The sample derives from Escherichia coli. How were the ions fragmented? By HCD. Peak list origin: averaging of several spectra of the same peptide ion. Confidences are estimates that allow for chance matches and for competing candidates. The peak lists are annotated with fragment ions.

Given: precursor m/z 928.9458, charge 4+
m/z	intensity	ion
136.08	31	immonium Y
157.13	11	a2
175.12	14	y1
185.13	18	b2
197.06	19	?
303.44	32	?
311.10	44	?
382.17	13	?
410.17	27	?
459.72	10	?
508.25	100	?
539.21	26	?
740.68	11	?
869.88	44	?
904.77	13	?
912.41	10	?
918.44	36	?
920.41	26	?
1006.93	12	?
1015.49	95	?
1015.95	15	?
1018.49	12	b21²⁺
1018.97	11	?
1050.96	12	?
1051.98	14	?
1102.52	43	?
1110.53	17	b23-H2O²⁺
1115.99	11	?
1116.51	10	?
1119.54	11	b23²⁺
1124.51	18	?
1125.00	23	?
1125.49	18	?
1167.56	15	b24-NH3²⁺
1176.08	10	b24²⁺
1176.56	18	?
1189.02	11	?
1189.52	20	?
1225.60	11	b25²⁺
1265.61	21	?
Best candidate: IAGSTGIDAEGPDSGKHDVDLTTIVYSPPLN(deam)DN(deam)WR (60%); or other (40%)